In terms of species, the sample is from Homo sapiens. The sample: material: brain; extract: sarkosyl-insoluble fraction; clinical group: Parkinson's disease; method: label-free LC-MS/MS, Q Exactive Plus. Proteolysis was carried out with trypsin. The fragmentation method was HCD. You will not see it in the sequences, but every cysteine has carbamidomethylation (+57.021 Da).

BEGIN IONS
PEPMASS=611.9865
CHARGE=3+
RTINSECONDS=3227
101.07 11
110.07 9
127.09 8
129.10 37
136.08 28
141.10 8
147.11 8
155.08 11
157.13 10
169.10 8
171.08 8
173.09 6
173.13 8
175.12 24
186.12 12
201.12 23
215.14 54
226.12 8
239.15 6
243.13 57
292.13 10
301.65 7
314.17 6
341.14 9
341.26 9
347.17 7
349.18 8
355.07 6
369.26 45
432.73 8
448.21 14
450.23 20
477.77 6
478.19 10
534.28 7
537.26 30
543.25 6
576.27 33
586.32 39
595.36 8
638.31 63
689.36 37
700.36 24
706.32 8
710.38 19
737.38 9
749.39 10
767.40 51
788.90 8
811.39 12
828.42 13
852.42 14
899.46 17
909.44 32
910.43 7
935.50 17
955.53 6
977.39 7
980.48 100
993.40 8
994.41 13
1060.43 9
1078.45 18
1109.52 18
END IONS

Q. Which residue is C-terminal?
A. Lysine (K).

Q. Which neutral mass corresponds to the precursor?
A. 1832.938 Da, i.e. (m/z − 1.00728) × 3.

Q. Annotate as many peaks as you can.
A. 147.11 y1+, 586.32 y5+, 700.36 y6+, 828.42 y7+, 899.46 y8+, 450.23 y8++, 534.28 y10++, 369.26 b3+, 595.36 b5+, 710.38 b6+, 767.40 b7+, 432.73 b8++, 935.50 b9+, 129.10 y1-H2O+, 811.39 y7-NH3+, 239.15 b2-NH3+, 749.39 b7-H2O+, 341.26 a3+, 226.12 int GPA, 341.14 int NPE, 101.07 Imm-Q

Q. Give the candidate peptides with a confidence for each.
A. RVIPEDGPAAQNPENVK (99%)

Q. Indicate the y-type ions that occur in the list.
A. y1, y5, y6, y7, y8 and y10.

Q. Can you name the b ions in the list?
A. b3, b5, b6, b7, b8 and b9.

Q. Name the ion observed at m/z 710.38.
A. m/z 710.38 is identified as b6+, representing the first 6 residues (RVIPED), charge 1+.